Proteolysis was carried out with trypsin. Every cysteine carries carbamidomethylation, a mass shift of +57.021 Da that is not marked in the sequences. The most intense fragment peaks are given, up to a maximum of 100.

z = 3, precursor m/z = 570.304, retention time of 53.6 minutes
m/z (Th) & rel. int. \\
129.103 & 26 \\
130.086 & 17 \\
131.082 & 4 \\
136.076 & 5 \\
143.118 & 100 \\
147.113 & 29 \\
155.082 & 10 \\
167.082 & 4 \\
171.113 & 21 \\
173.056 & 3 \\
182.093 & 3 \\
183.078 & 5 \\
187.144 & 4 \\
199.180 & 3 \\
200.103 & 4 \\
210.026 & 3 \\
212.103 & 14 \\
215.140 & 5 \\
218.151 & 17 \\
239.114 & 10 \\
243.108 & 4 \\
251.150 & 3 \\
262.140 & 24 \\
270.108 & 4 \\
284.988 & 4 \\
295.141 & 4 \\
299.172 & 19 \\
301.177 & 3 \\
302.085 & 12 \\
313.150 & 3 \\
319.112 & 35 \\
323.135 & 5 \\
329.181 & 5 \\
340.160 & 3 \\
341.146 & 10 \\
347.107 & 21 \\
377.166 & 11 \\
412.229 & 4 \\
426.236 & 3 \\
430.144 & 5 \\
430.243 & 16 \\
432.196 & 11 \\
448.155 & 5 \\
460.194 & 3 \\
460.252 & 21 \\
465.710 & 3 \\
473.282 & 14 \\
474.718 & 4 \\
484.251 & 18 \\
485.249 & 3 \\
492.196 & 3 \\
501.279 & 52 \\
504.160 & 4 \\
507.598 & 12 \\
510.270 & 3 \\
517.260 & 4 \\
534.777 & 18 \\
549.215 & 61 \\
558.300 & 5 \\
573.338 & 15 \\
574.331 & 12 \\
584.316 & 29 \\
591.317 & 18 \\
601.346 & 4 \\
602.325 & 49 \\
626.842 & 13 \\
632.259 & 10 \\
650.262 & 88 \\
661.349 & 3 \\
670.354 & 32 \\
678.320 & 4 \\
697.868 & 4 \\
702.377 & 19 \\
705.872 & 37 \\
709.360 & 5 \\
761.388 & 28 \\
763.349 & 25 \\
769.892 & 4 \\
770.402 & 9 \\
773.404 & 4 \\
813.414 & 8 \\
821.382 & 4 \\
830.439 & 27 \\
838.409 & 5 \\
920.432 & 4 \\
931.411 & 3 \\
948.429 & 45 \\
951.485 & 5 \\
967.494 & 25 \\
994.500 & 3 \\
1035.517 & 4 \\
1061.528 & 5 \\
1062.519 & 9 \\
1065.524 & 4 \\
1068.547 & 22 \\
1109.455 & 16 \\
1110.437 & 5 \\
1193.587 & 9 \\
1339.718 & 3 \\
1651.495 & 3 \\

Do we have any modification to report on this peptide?
No reportable modification.

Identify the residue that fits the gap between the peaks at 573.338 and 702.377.
The gap equals 129.039 and corresponds to glutamate (E), which has a residue mass of 129.043.

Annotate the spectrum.
147.113 = y1 +K, 218.151 = y2 +A, 460.252 = y4 +NQ, 573.338 = y5 +I, 702.377 = y6 +E, 830.439 = y7 +Q, 967.494 = y8 +H, 484.251 = y8^2, 1068.547 = y9 +T, 534.777 = y9^2, 591.317 = y10^2 +L, 626.842 = y11^2 +A, 670.354 = y12^2 +S, 705.872 = y13^2 +A, 769.892 = y14^2 +Q, 171.113 = b2 +GL, 299.172 = b3 +Q, 129.103 = y1-H2O, 130.086 = y1-NH3, 329.181 = y3-NH3, 813.414 = y7-NH3, 661.349 = y12-H2O^2, 761.388 = y14-NH3^2, 510.270 = b6-H2O, 143.118 = a2

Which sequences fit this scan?
GLQASALTHQEINQAK, 99%